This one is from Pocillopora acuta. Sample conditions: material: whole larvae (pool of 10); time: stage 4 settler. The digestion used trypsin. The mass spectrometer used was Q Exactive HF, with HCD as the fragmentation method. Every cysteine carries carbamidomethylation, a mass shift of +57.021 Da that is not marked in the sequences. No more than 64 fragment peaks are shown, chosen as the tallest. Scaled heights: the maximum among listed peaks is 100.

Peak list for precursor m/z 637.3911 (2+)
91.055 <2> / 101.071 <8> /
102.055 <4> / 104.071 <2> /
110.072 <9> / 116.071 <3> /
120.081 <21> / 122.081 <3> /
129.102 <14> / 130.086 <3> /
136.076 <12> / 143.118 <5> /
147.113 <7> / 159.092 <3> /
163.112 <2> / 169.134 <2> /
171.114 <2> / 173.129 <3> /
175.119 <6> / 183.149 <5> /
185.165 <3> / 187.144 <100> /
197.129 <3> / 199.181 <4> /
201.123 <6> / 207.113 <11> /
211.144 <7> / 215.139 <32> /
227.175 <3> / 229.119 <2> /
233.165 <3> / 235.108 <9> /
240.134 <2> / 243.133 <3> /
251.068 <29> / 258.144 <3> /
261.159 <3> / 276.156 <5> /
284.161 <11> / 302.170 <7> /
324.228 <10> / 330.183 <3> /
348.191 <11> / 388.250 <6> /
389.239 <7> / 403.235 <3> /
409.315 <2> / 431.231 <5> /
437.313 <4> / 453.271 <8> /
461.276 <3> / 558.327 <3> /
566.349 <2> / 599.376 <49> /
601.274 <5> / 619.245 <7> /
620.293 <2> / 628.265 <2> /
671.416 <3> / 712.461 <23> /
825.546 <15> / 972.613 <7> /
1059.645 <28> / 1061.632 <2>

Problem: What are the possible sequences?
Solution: {"TLSFILPLIEK": "99%"}

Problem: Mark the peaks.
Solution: 187.144 [a2], 599.376 [y5], 215.139 [b2], 1059.645 [y9], 712.461 [y6], 120.081 [imm F], 825.546 [y7], 129.102 [y1-18], 348.191 [LSF internal], 207.113 [SF-28 internal], 284.161 [b3-18], 324.228 [ILP internal], 235.108 [SF internal], 453.271 [PLIE internal], 302.170 [b3], 211.144 [LP internal], 972.613 [y8], 389.239 [y3], 147.113 [y1], 201.123 [LS internal], 431.231 [b4-18], 276.156 [y2], 183.149 [LP-28 internal], 437.313 [ILPL internal], 102.055 [imm E], 199.181 [IL-28 internal], 461.276 [LSFI internal], 173.129 [LS-28 internal], 330.183 [LSF-18 internal], 130.086 [y1-17], 227.175 [IL internal], 233.165 [FI-28 internal], 261.159 [FI internal], 258.144 [y2-18], 243.133 [IE internal], 197.129 [b2-18]

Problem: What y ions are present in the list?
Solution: y1, y2, y3, y5, y6, y7, y8 and y9.

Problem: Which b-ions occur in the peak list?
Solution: b2 and b3.